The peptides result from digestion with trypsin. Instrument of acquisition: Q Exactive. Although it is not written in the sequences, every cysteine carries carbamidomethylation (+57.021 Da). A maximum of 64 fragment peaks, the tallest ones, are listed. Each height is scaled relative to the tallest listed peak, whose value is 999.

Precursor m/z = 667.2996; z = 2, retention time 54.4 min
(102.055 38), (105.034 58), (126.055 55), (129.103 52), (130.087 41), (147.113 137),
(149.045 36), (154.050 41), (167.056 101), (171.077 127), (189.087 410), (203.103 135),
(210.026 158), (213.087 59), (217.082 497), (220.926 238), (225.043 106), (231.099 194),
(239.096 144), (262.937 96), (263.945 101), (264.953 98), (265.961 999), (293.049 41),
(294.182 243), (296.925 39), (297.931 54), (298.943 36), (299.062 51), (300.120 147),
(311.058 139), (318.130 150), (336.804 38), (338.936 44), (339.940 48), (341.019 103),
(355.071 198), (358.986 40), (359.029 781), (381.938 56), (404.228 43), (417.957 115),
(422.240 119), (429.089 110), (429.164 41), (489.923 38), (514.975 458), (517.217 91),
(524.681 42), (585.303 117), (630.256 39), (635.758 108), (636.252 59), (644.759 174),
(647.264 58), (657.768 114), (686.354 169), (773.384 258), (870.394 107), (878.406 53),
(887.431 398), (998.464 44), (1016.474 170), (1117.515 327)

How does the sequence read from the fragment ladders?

The precursor appears at m/z 667.2996 with charge 2+; its neutral mass is 1332.585 Da.

Start at 19.018 (water plus a proton) and follow the y series from the C-terminus:
y1 147.113: +128.095 = K
y2 294.182: +147.069 = F
y3 422.240: +128.058 = Q
y4 585.303: +163.063 = Y
y5 686.354: +101.051 = T
y6 773.384: +87.030 = S
y7 887.431: +114.047 = N
y8 1016.474: +129.043 = E
y9 1117.515: +101.041 = T
Gap from the last y ion to MH+: 216.08 = a gap that may be D + T, or E + S (this step gives no order)

Here is the b series, read from the N-terminus and starting from a proton (1.007):
b2 217.082: +216.075 = a gap that may be D + T, or E + S (this step gives no order)
b3 318.130: +101.048 = T

Result: (216.075 Da)TENSTYQFK, incomplete where a mass is shown.

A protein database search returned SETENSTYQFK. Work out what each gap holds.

SE weighs 216.075, for the gap of 216.075.
Its calculated mass is 1332.583 Da, and the precursor gives 1332.585.

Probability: 99%
Annotation: 147.113 y1+; 294.182 y2+; 422.240 y3+; 585.303 y4+; 686.354 y5+; 773.384 y6+; 887.431 y7+; 1016.474 y8+; 1117.515 y9+; 217.082 b2+; 318.130 b3+; 129.103 y1-H2O+; 130.087 y1-NH3+; 404.228 y3-H2O+; 870.394 y7-NH3+; 998.464 y8-H2O+; 300.120 b3-H2O+; 429.164 b4-H2O+; 189.087 a2+; 102.055 immonium E